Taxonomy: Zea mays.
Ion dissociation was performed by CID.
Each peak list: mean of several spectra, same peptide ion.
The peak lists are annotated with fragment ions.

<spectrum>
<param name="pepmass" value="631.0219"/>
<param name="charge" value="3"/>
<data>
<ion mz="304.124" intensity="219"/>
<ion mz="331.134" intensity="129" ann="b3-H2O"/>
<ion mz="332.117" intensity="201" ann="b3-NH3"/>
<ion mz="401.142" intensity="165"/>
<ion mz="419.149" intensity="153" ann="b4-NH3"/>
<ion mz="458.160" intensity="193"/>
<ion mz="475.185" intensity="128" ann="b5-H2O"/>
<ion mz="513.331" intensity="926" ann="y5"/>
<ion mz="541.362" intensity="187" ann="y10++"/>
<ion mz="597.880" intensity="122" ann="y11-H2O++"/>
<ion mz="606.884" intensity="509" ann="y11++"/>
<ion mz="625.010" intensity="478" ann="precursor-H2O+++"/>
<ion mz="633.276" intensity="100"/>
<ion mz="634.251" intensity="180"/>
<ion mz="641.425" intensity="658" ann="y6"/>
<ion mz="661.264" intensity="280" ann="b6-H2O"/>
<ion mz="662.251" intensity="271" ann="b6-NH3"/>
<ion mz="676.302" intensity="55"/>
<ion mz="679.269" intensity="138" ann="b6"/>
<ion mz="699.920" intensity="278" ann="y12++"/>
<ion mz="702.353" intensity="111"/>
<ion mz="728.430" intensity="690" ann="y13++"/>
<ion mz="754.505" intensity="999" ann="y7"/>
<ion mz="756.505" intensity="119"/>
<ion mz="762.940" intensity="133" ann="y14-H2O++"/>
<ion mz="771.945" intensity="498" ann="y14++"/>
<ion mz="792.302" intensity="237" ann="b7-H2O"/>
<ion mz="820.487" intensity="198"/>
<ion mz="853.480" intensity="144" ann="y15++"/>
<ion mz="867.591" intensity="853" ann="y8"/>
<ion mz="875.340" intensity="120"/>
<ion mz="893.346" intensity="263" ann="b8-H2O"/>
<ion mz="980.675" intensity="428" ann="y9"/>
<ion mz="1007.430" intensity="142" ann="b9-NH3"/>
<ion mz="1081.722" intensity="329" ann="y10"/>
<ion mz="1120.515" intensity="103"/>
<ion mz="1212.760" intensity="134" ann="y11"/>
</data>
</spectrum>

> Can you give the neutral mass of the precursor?
It comes to 1890.044 Da, via (m/z − 1.00728) × 3.

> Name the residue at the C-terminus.
Lysine, written K.

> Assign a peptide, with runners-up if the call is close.
- QGYSGWMTLLLKPVGLK: near certain, 99%

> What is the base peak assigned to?
The annotation at m/z 754.505 is y7, which stands for the last 7 residues (LKPVGLK), charge 1+.

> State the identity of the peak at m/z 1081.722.
m/z 1081.722 is assigned as y10, that is, the last 10 residues (TLLLKPVGLK), charge 1+.

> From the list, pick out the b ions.
b6.